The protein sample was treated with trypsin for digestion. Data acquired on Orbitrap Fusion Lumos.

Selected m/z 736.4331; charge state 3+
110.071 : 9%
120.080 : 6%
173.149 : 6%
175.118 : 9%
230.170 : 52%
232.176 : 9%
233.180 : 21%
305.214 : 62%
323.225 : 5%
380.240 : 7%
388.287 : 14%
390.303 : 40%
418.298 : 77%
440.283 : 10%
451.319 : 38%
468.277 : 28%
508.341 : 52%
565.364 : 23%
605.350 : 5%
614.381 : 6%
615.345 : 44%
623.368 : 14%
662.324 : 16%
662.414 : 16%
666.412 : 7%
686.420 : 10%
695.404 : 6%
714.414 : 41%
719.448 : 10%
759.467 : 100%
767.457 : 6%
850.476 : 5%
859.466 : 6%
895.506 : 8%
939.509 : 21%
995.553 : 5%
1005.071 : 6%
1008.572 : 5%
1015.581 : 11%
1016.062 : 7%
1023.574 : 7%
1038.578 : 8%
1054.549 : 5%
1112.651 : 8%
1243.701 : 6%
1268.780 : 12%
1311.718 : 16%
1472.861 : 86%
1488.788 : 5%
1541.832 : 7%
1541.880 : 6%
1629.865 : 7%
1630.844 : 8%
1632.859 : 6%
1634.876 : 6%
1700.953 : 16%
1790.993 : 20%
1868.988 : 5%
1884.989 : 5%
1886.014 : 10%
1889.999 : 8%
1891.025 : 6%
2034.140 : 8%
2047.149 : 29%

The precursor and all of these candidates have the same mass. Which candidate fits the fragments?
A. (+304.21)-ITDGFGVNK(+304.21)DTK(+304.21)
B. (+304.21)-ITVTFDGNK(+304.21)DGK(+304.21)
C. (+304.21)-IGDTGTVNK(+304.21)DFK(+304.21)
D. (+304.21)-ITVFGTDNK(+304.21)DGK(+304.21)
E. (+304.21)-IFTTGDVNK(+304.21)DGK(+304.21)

Option E, (+304.21)-IFTTGDVNK(+304.21)DGK(+304.21).

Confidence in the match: 99%
Assigned peaks:
  120.080 imm. F
  305.214 tag ion
  390.303 a1
  418.298 b1
  451.319 y1
  508.341 y2
  565.364 b2
  623.368 y3
  666.412 b3
  767.457 b4
  850.476 b10²⁺
  895.506 y11²⁺
  939.509 b6
  1038.578 b7
  1268.780 y6
  1541.880 y9